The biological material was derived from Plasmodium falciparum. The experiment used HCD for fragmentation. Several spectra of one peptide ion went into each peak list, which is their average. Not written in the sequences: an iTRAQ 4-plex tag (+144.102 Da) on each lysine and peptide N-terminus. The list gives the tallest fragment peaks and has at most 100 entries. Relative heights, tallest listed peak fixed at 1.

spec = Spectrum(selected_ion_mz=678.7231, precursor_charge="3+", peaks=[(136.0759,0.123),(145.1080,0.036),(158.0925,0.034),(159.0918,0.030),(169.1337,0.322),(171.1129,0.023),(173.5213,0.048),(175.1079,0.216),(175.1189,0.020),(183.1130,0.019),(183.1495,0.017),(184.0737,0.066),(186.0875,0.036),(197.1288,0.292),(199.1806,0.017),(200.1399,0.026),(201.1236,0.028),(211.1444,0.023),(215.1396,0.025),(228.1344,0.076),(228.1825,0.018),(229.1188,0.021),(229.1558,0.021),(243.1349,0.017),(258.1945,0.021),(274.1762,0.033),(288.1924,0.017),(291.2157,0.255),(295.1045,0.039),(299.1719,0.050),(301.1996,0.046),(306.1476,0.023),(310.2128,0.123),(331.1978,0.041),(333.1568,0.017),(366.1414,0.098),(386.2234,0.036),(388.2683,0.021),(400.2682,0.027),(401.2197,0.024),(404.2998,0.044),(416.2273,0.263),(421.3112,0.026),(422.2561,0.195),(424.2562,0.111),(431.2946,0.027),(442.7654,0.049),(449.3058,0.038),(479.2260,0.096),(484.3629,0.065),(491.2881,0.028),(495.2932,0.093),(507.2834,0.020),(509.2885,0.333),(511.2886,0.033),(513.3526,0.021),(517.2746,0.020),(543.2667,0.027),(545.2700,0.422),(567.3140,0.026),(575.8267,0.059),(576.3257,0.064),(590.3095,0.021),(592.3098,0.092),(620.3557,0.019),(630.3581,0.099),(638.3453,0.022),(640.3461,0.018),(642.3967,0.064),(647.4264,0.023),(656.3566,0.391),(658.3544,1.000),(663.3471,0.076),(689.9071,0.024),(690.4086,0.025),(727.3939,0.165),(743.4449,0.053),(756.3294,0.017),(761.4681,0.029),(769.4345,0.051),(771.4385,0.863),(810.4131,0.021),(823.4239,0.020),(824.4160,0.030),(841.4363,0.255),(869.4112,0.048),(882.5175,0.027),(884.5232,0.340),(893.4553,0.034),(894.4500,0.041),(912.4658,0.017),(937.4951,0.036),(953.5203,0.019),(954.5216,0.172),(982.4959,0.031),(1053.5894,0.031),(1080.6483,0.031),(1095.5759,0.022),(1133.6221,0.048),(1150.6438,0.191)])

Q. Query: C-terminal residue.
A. It is lysine (K).

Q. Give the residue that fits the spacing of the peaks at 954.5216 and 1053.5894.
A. Measured gap 99.0678 versus residue mass 99.0684: a match to valine (V).

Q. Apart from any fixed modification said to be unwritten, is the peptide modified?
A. No, nothing to report.

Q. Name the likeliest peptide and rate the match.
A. GVDELIIPVLNAFSMK (secure)

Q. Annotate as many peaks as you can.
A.
291.2157	y(1)
422.2561	y(2)
509.2885	y(3)
656.3566	y(4)
727.3939	y(5)
841.4363	y(6)
954.5216	y(7)
1053.5894	y(8)
1150.6438	y(9)
575.8267	y(9)++
301.1996	b(2)
416.2273	b(3)
545.2700	b(4)
658.3544	b(5)
771.4385	b(6)
884.5232	b(7)
1080.6483	b(9)
638.3453	y(4)-H2O
823.4239	y(6)-H2O
824.4160	y(6)-NH3
937.4951	y(7)-NH3
1133.6221	y(9)-NH3
567.3140	y(9)-NH3++
640.3461	b(5)-H2O
517.2746	a(4)
630.3581	a(5)
743.4449	a(6)
158.0925	internal NA-CO
169.1337	internal PV-CO
183.1495	internal IP-CO
186.0875	internal NA
197.1288	internal PV
200.1399	internal LN-CO
211.1444	internal IP
215.1396	internal EL-CO
228.1344	internal LN
243.1349	internal EL
299.1719	internal LNA
306.1476	internal AFS
310.2128	internal IPV
333.1568	internal NAF
424.2562	internal PVLN
495.2932	internal PVLNA
145.1080	intact tag
576.3257	y(9)++ M+1

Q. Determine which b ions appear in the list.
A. b2, b3, b4, b5, b6, b7 and b9.

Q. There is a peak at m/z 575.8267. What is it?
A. Assignment for m/z 575.8267: y(9)++, i.e. the last 9 residues (PVLNAFSMK), charge 2+.

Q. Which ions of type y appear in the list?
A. y1, y2, y3, y4, y5, y6, y7, y8 and y9.